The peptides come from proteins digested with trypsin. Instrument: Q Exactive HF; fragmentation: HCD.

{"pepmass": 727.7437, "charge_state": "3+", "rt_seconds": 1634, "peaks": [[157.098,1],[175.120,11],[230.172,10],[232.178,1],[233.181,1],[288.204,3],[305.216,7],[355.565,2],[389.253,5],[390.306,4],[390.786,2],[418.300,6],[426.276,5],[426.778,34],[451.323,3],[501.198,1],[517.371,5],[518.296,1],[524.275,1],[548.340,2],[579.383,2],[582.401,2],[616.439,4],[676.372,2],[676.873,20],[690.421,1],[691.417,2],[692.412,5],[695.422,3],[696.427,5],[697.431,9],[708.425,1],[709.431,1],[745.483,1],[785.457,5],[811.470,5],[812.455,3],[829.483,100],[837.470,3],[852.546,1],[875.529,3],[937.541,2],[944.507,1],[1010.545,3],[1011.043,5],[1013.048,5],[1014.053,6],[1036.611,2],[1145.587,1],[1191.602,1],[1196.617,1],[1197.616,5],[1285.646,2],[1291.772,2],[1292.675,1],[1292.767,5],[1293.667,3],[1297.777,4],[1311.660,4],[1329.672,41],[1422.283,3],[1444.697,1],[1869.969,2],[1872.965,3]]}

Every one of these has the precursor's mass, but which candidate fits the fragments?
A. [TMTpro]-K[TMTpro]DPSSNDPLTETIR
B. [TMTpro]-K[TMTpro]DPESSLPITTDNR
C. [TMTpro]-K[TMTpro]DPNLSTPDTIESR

A - [TMTpro]-K[TMTpro]DPSSNDPLTETIR.

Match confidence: 0.99
Peak labels: y1+ (175.120), y2+ (288.204), y3+ (389.253), y4+ (518.296), y7+ (829.483), y8+ (944.507), y10+ (1145.587), y12+ (1329.672), y13+ (1444.697), b2+ (852.546), b2++ (426.778), b7++ (676.873), y7-H2O+ (811.470), y7-NH3+ (812.455), y12-H2O+ (1311.660), internal-PSSND (501.198), tag ion (305.216)